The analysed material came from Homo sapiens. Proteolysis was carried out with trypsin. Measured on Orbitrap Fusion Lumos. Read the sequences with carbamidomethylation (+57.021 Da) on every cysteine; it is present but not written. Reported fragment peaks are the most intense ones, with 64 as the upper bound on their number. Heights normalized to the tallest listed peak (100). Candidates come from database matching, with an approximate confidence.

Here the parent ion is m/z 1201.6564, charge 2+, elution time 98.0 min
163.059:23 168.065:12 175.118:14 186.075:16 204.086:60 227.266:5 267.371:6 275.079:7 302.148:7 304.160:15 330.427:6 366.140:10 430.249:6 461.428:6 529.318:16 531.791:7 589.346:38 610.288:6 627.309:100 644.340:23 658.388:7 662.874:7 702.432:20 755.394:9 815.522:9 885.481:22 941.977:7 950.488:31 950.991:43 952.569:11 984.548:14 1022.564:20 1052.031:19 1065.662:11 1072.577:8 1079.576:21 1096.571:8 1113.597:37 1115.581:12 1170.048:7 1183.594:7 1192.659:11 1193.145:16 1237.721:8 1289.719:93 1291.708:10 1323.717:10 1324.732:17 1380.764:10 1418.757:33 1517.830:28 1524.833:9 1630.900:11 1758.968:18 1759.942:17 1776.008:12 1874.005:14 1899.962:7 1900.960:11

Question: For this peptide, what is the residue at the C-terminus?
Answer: Arginine (R).

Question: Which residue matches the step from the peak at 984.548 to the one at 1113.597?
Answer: Between the peaks lies a gap of 129.049, matching glutamate (E), for which the residue mass is 129.043.

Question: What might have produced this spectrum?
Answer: KMGLVDQLVEPLGPGLKPPEER - very high

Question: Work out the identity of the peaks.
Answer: y1 175.118 | y2 304.160 | y5 627.309 | y6 755.394 | y9 1022.564 | y10 1079.576 | y11 1192.659 | y12 1289.719 | y13 1418.757 | y14 1517.830 | y15 1630.900 | y16 1758.968 | y17 1874.005 | b4 430.249 | b5 529.318 | b6 644.340 | b8 885.481 | b9 984.548 | b10 1113.597 | b12 1323.717 | b13 1380.764 | b17 1776.008 | y5-NH3 610.288 | b10-NH3 1096.571 | prec-NH3++ 1193.145

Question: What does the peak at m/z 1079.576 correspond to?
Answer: The peak at m/z 1079.576 comes from y10, that is, the last 10 residues (GPGLKPPEER), charge 1+.